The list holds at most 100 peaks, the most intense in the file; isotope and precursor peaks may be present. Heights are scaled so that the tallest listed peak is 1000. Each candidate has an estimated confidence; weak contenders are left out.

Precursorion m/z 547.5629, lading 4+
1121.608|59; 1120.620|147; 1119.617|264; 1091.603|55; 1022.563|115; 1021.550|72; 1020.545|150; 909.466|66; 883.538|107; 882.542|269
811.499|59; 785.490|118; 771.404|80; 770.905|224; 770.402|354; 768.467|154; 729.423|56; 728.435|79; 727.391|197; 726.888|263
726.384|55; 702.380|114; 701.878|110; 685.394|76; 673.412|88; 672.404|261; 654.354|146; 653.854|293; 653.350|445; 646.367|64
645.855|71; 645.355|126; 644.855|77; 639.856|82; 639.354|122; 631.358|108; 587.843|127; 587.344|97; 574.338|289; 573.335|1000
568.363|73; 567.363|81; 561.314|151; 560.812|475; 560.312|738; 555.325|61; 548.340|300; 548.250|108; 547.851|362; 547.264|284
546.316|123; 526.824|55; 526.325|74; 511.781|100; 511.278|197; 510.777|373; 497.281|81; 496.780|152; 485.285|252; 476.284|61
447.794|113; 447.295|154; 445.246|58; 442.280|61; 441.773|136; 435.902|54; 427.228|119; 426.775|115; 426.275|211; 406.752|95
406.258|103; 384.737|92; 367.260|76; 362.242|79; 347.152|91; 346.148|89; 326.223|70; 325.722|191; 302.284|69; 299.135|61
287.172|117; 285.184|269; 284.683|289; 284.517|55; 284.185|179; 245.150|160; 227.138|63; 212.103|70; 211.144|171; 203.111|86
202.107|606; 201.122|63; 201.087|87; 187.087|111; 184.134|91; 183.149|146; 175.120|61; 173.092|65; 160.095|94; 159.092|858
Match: PPSSRPLDGLVWPLVPNSKK
Certainty: near certain
Chemical formula: C101H163N27O27; Monoisotopic mass: 2186.2212 Da; Explained intensity: 49%; Cleavages seen: 8 of 19; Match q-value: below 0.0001; Protein: Uncharacterized protein (Esi_0000_0251, D8LB55); Measured neutral mass: 2186.222 Da; Order not shown by the fragments: P1-L10, S18-K20
Peak identities:
| m/z | ion |
|---|---|
| 159.092 | imm. W |
| 160.095 | imm. W isotope |
| 183.149 | internal PL-28 |
| 211.144 | internal PL |
| 212.103 | internal PN |
| 287.172 | y5^2+ |
| 299.135 | internal PNS |
| 362.242 | y3 |
| 384.737 | y7-17^2+ |
| 427.228 | internal PNSK |
| 441.773 | y8^2+ |
| 476.284 | y4 |
| 510.777 | b10^2+ |
| 511.278 | b10^2+ isotope |
| 511.781 | b10^2+ 2nd isotope |
| 555.325 | y5-18 |
| 560.312 | b11^2+ |
| 560.812 | b11^2+ isotope |
| 561.314 | b11^2+ 2nd isotope |
| 573.335 | y5 |
| 574.338 | y5 isotope |
| 653.350 | b12^2+ |
| 653.854 | b12^2+ isotope |
| 654.354 | b12^2+ 2nd isotope |
| 672.404 | y6 |
| 673.412 | y6 isotope |
| 701.878 | b13^2+ |
| 702.380 | b13^2+ isotope |
| 768.467 | y7-17 |
| 785.490 | y7 |
| 882.542 | y8 |
| 883.538 | y8 isotope |
| 1020.545 | b10 |
| 1021.550 | b10 isotope |
| 1119.617 | b11 |
| 1120.620 | b11 isotope |

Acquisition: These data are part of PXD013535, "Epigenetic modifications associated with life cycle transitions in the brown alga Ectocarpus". The sample was taken from Ectocarpus siliculosus. Recorded for this sample: strain: Ec32; material: histones from isolated nuclei; extract: acid-extracted histones, SDS-PAGE gel band, protease digest. enzyme=trypsin. Fragmentation by HCD; spectra measured on Q Exactive HF-X.